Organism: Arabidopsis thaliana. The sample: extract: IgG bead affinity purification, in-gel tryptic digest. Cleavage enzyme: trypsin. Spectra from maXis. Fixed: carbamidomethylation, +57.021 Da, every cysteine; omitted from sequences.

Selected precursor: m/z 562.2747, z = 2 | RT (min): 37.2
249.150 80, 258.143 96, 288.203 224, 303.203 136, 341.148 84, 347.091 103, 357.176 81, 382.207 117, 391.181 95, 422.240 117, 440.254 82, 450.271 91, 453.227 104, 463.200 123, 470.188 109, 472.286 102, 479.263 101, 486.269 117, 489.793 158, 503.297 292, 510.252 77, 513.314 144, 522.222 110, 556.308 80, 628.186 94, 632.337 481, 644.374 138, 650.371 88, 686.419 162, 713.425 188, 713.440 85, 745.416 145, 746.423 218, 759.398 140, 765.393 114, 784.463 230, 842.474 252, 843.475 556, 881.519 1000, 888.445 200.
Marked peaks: 303.203 -> y3 +VGK; 450.271 -> y4 +F; 765.393 -> y6 +EW; 341.148 -> b3-H2O; 470.188 -> b4-H2O
Call: DDKEWFVGK
Estimated confidence: 75%